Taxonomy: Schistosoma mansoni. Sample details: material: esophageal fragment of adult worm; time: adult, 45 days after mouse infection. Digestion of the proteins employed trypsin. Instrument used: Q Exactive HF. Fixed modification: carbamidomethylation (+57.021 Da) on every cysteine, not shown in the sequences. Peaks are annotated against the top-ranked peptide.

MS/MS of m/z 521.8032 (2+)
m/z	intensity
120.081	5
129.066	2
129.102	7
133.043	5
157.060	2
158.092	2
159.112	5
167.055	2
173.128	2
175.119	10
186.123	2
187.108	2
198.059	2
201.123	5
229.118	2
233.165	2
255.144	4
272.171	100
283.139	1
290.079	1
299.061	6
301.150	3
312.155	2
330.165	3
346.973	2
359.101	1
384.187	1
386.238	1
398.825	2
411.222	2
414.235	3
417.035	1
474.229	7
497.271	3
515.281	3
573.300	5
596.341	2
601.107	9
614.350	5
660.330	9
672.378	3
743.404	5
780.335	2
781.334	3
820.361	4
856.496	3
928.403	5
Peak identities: 175.12 = y1, 573.30 = y5, 672.38 = y6, 743.40 = y7, 856.50 = y8, 187.11 = b2, 158.09 = y1-NH3, 159.11 = a2
ID: SVIAVQAAQR
Chance of being right: 90%
Modifications: none; Elemental formula: C44H79N15O14; Monoisotopic mass: 1041.5931 Da; Intensity explained: 13%; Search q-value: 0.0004; Source protein: Calcium uniporter protein (A0A3Q0KH70); Location: 185-194; Organism: Schistosoma mansoni; Order not shown by the fragments: S1-V2, Q6-Q9
Probable co-eluting peptide: GKDLTVECSVSDPR/3 at m/z 521.59, with 186.12 = b2, 272.17 = y2, 301.15 = b3, 414.24 = b4, 474.23 = y4, 515.28 = b5, 614.35 = b6, 660.33 = y6, 820.36 = y7